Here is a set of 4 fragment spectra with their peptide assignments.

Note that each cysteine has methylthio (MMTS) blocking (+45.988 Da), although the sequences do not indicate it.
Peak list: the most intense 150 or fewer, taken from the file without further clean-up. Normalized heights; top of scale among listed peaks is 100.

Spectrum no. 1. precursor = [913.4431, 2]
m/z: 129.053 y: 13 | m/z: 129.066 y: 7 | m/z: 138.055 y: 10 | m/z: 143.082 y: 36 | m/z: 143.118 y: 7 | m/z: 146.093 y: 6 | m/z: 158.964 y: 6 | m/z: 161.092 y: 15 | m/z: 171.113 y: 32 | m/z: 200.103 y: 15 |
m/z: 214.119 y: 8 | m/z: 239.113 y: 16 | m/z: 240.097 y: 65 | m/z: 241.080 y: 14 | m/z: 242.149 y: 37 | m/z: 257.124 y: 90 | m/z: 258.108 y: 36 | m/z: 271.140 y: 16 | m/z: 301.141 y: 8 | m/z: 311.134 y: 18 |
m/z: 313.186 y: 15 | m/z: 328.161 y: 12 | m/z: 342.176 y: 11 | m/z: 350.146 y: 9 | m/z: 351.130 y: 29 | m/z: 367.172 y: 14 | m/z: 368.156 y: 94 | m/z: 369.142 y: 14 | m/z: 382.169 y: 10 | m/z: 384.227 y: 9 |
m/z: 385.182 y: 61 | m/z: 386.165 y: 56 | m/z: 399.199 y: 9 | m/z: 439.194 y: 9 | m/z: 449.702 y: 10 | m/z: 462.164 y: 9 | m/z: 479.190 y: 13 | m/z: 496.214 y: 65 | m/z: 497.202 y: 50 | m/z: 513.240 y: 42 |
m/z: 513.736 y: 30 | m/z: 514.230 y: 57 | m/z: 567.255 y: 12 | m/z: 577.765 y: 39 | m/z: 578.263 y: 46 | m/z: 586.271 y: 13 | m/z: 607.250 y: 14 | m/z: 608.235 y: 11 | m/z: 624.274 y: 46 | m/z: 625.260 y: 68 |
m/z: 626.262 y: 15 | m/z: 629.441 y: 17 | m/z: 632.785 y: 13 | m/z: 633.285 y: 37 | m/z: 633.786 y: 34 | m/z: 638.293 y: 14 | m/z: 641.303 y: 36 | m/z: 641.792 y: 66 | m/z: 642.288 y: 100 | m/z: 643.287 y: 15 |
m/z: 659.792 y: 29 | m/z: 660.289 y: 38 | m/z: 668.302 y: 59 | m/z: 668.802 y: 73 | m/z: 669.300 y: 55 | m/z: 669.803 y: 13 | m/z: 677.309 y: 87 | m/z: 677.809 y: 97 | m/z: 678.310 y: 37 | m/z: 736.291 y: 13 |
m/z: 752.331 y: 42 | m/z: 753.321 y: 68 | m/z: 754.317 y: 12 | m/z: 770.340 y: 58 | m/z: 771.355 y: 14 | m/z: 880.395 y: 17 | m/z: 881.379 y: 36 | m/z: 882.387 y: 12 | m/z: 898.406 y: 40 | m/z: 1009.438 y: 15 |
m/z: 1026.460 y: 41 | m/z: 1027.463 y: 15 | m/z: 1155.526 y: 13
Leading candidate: QEQQQQQQQQAAAVAAA
Est. probability: 0.99
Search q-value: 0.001
Precursor neutral mass: 1824.872 Da
Assigned peaks: 161.092 (y2) | 258.108 (b2) | 386.165 (b3) | 514.230 (b4) | 642.288 (b5) | 770.340 (b6) | 898.406 (b7) | 1026.460 (b8) | 143.082 (y2-H2O) | 214.119 (y3-H2O) | 313.186 (y4-H2O) | 240.097 (b2-H2O) | 241.080 (b2-NH3) | 368.156 (b3-H2O) | 369.142 (b3-NH3) | 496.214 (b4-H2O) | 497.202 (b4-NH3) | 624.274 (b5-H2O) | 625.260 (b5-NH3) | 752.331 (b6-H2O) | 753.321 (b6-NH3) | 880.395 (b7-H2O) | 881.379 (b7-NH3) | 1009.438 (b8-NH3) | 143.118 (int(AV-CO)) | 171.113 (int(AV)) | 200.103 (int(QA)) | 242.149 (int(AAV)) | 257.124 (int(QQ)) | 271.140 (int(QAA)) | 328.161 (int(QQA)) | 342.176 (int(QAAA)) | 385.182 (int(QQQ)) | 399.199 (int(QQAA)) | 513.240 (int(QQQQ)) | 626.262 (b5-NH3 isotope) | 643.287 (b5 isotope) | 754.317 (b6-NH3 isotope) | 882.387 (b7-NH3 isotope) | 1027.463 (b8 isotope)

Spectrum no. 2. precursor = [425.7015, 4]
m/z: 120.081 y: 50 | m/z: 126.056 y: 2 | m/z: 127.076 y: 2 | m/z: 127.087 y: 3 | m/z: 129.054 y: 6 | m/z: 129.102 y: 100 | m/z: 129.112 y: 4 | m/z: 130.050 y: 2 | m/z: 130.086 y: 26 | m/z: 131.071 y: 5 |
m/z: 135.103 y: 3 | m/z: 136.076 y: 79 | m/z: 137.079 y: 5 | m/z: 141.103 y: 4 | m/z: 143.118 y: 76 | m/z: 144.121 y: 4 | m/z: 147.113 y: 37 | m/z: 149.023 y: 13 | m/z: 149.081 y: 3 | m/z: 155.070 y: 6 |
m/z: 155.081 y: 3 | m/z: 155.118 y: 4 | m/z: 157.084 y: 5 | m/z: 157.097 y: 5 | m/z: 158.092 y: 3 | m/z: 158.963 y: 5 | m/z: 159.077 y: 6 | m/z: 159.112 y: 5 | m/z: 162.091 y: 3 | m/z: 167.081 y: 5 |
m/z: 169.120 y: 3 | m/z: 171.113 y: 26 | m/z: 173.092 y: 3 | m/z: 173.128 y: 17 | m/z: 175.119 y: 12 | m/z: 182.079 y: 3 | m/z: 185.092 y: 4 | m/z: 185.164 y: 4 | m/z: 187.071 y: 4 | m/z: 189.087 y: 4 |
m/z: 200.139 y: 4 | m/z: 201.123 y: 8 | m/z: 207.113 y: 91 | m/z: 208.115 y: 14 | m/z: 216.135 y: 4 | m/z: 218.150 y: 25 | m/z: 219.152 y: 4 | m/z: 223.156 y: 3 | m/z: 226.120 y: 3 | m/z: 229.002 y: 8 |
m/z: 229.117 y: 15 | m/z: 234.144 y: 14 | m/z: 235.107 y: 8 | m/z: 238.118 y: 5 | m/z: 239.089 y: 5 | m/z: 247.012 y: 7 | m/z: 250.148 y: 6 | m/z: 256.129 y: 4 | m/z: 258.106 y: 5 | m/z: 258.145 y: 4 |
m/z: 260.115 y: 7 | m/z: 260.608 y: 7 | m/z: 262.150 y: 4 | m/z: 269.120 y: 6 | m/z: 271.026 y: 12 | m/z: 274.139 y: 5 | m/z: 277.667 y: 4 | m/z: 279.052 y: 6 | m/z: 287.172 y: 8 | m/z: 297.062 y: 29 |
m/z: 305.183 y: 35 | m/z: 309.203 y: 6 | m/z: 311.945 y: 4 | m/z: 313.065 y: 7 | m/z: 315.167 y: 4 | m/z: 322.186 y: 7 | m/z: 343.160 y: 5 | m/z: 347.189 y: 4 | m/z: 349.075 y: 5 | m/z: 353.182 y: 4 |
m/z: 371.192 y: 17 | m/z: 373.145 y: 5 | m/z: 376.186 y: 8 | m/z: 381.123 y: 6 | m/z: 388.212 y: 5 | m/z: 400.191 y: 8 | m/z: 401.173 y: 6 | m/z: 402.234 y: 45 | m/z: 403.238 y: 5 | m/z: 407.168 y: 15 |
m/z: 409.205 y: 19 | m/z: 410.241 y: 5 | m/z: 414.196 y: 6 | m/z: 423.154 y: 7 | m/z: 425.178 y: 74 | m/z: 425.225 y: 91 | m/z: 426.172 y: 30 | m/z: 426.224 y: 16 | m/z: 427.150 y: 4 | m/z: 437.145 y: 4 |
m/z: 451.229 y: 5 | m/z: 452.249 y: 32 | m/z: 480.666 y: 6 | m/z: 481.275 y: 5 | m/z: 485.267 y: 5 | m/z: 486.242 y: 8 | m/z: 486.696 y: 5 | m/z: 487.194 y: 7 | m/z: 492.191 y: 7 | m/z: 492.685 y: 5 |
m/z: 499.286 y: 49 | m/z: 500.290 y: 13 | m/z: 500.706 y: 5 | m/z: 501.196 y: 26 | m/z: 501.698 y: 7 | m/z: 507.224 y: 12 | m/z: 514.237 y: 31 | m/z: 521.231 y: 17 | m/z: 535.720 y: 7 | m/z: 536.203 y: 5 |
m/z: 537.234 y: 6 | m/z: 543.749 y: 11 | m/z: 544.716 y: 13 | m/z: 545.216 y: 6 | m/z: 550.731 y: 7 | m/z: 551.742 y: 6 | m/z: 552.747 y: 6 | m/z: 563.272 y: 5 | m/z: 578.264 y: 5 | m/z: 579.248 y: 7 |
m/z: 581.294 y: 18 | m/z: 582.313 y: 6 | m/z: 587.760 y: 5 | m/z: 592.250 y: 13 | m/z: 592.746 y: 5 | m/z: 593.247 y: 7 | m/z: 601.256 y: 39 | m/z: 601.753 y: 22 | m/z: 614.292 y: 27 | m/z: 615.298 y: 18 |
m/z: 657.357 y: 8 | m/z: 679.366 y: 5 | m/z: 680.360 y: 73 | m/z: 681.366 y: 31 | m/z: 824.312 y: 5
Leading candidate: LKGEATVSFDDPPSAK + a calcium ion in place of two protons (+37.947 Da) (site open)
Est. probability: 0.90
Precursor neutral mass: 1698.777 Da
Assigned peaks: 147.113 (y1) | 218.150 (y2) | 305.183 (y3) | 402.234 (y4) | 501.196 (y9 2+) | 550.731 (y10 2+) | 499.286 (b5) | 250.148 (b5 2+) | 543.749 (b10 2+) | 601.256 (b11 2+) | 129.102 (y1-H2O) | 130.086 (y1-NH3) | 200.139 (y2-H2O) | 201.123 (y2-NH3) | 287.172 (y3-H2O) | 492.191 (y9-H2O 2+) | 492.685 (y9-NH3 2+) | 141.103 (b3-H2O 2+) | 410.241 (b4-H2O) | 481.275 (b5-H2O) | 592.250 (b11-H2O 2+) | 238.118 (int(PSA-H2O)) | 256.129 (int(PSA)) | 258.106 (int(GEA)) | 315.167 (int(KGE)) | 353.182 (int(PPSA)) | 120.081 (imm. F) | 219.152 (y2 isotope) | 403.238 (y4 isotope) | 500.290 (b5 isotope) | 501.698 (y9 2+ isotope) | 592.746 (b11-H2O 2+ isotope) | 593.247 (b11-H2O 2+ 2nd isotope) | 601.753 (b11 2+ isotope)

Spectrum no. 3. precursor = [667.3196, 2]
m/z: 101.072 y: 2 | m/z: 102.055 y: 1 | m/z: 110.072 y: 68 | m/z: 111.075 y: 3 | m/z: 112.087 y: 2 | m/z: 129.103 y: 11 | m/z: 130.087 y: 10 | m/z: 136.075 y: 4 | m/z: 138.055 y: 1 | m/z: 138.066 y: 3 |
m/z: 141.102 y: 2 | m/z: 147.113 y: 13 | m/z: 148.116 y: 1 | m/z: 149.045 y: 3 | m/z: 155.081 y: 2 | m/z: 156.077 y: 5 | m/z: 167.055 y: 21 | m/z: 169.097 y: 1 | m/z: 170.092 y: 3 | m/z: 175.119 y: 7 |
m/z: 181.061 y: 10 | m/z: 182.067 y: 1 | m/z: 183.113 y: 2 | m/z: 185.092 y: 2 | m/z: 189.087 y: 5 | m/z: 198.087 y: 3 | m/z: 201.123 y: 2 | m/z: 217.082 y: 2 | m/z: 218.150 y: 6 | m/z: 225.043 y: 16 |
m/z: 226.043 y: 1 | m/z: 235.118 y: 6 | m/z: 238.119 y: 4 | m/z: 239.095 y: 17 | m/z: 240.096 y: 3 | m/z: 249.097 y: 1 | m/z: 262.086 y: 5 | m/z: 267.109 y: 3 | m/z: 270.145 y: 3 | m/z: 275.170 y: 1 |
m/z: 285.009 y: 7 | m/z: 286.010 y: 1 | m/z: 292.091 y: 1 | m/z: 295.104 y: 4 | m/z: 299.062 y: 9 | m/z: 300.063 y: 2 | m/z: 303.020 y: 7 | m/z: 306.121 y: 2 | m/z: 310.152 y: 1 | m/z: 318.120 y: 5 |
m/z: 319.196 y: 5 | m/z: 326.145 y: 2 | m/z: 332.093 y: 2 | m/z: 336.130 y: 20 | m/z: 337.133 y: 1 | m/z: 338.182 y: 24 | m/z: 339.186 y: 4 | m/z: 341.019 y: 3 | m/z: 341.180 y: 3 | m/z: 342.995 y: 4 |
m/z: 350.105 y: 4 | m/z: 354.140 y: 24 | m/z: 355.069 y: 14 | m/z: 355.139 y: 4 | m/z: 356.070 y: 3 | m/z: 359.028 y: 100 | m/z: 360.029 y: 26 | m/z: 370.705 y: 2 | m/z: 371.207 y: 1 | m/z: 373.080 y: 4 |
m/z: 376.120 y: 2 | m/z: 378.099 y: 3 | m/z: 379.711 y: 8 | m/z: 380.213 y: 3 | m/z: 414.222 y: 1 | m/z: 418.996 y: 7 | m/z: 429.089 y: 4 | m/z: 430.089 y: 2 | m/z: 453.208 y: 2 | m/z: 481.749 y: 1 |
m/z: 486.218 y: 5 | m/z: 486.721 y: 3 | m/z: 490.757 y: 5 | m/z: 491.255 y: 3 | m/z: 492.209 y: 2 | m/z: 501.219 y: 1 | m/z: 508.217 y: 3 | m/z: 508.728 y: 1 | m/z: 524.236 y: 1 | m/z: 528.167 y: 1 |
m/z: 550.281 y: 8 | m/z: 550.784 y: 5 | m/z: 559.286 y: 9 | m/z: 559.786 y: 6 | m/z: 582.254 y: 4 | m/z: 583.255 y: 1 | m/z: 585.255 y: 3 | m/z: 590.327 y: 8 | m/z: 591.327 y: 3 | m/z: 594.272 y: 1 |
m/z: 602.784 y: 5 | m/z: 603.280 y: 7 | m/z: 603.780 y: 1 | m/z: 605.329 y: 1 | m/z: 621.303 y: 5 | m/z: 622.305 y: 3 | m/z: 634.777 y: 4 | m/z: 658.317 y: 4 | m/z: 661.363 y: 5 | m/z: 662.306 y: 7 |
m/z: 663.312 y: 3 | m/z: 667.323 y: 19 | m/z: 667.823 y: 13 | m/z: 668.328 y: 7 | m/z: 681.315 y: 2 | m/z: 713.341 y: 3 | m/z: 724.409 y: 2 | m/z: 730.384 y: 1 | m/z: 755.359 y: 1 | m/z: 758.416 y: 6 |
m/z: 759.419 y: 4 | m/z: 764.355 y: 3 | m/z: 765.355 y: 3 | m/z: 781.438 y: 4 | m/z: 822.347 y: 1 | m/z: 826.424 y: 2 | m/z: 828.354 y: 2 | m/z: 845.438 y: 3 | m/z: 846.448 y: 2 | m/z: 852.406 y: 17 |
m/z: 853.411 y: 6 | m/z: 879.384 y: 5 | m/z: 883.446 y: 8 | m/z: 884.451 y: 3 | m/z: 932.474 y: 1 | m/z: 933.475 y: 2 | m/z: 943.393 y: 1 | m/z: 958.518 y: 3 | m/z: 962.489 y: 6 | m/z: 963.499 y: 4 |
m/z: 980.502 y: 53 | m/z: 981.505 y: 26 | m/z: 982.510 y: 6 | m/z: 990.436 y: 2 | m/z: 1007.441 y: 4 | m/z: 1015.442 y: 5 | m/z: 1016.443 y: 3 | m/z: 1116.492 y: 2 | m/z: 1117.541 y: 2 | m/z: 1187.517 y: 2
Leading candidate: SEHPGLSIGDTAK, carrying a sodium ion in place of a proton (+21.982 Da) at an undetermined site
Est. probability: 0.90
Precursor neutral mass: 1332.625 Da
Assigned peaks: 147.113 (y1) | 218.150 (y2) | 319.196 (y3) | 713.341 (y7) | 826.424 (y8) | 883.446 (y9) | 980.502 (y10) | 490.757 (y10 2+) | 1117.541 (y11) | 559.286 (y11 2+) | 217.082 (b2) | 354.140 (b3) | 508.217 (b5) | 621.303 (b6) | 1015.442 (b10) | 1116.492 (b11) | 1187.517 (b12) | 594.272 (b12 2+) | 129.103 (y1-H2O) | 130.087 (y1-NH3) | 201.123 (y2-NH3) | 962.489 (y10-H2O) | 481.749 (y10-H2O 2+) | 550.281 (y11-H2O 2+) | 336.130 (b3-H2O) | 603.280 (b6-H2O) | 585.255 (b12-H2O 2+) | 189.087 (a2) | 326.145 (a3) | 658.317 (prec-H2O 2+) | 667.323 (prec 2+) | 102.055 (imm. E) | 110.072 (imm. H) | 111.075 (imm. H isotope) | 148.116 (y1 isotope) | 337.133 (b3-H2O isotope) | 491.255 (y10 2+ isotope) | 550.784 (y11-H2O 2+ isotope) | 559.786 (y11 2+ isotope) | 622.305 (b6 isotope) | 667.823 (prec 2+ isotope) | 668.328 (prec 2+ 2nd isotope) | 884.451 (y9 isotope) | 963.499 (y10-H2O isotope) | 981.505 (y10 isotope) | 982.510 (y10 2nd isotope) | 1016.443 (b10 isotope)

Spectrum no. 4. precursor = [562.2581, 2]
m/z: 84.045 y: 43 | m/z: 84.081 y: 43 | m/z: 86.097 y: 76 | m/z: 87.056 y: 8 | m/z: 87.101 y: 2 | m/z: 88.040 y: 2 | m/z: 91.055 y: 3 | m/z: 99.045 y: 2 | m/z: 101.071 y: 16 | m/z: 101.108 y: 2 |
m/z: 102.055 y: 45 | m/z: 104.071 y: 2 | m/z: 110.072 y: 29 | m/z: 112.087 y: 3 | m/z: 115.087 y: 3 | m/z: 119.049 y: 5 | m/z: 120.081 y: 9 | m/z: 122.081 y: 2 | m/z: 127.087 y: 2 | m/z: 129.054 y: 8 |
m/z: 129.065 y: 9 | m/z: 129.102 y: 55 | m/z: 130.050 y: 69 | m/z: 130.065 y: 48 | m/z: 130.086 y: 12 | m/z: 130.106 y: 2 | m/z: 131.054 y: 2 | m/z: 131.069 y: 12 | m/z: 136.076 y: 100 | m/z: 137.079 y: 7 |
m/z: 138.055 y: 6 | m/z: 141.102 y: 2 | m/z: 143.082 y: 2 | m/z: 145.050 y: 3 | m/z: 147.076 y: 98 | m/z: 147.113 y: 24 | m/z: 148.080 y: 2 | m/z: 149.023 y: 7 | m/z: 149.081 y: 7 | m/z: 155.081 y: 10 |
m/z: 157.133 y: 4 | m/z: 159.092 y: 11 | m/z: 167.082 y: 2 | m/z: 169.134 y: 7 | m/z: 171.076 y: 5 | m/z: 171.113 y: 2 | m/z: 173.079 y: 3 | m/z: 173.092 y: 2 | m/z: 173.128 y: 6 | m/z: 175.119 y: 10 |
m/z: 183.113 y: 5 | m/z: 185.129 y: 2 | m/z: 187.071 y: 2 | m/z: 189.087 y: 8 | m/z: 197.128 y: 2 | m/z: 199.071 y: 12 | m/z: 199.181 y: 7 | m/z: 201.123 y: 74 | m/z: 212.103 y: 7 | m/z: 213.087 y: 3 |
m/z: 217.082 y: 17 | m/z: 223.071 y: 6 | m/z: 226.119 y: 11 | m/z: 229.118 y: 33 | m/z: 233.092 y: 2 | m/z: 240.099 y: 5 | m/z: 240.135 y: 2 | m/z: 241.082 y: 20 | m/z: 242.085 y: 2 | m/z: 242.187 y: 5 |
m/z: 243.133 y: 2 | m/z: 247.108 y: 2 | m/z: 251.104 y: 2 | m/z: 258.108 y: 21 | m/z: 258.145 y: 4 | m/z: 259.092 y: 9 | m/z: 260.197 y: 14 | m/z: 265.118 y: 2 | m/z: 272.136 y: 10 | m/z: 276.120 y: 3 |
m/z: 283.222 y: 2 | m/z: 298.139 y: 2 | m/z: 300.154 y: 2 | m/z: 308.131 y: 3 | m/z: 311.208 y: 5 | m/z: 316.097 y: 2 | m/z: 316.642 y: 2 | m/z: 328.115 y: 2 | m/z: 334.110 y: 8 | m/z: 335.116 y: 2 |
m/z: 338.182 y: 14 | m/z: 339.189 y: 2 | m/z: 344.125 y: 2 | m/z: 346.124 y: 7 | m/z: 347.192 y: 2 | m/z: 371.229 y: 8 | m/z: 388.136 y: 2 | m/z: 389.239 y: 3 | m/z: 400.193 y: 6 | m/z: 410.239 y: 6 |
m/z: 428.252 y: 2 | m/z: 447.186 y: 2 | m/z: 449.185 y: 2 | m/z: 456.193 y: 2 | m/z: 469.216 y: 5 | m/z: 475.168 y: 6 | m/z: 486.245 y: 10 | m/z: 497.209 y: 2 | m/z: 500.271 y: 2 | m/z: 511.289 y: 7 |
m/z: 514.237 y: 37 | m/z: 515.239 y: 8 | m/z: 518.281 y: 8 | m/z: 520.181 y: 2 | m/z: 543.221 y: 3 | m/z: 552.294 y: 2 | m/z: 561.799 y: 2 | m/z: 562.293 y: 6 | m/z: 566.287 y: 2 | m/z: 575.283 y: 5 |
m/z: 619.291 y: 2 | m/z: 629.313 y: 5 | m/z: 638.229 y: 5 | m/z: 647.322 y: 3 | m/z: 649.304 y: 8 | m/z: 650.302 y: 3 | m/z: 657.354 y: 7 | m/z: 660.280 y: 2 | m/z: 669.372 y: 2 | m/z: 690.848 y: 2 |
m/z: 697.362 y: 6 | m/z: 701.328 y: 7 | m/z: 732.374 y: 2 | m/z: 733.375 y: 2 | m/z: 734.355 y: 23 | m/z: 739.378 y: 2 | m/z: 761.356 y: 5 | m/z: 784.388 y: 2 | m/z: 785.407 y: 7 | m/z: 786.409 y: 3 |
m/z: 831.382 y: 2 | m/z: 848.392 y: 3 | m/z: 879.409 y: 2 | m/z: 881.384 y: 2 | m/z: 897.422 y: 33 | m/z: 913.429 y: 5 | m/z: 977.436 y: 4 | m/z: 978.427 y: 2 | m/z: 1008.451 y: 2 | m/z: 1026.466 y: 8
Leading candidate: KLGEM[Oxidation]WSEQ
Est. probability: 0.98
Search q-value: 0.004
Precursor neutral mass: 1122.502 Da
Assigned peaks: 147.076 (y1) | 276.120 (y2) | 242.187 (b2) | 428.252 (b4) | 575.283 (b5) | 761.356 (b6) | 848.392 (b7) | 977.436 (b8) | 129.065 (y1-H2O) | 130.050 (y1-NH3) | 258.108 (y2-H2O) | 259.092 (y2-NH3) | 346.124 (y3-NH3) | 410.239 (b4-H2O) | 511.289 (b5-CH4SO) | 697.362 (b6-CH4SO) | 831.382 (b7-NH3) | 101.108 (a1) | 300.154 (int(LGE)) | 447.186 (int(LGEM[Oxidation])) | 520.181 (int(GEM[Oxidation]W)) | 84.045 (imm. E-H2O) | 84.081 (imm. K-NH3) | 86.097 (imm. L/I) | 101.071 (imm. Q) | 102.055 (imm. E) | 159.092 (imm. W) | 87.101 (imm. L/I isotope) | 148.080 (y1 isotope)

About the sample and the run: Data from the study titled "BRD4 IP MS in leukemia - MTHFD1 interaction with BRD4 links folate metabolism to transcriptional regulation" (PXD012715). Sample organism: Homo sapiens. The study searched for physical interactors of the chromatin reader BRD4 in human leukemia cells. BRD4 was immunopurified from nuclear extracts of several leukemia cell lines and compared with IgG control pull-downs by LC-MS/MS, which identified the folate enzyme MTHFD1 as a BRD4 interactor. Nuclear extracts immunopurified with anti-BRD4 or IgG resin; on-bead Lys-C/glycine protease digest, reduction, alkylation, trypsin digestion; nanoLC (UltiMate 3000 RSLC) Q Exactive, data-dependent top-12 HCD. Sample details: material: nuclear extract of leukemia cells; extract: BRD4 immunopurification, on-bead digest. Proteins were proteolysed with trypsin. For these measurements the instrument was Q Exactive and fragmentation was done by HCD.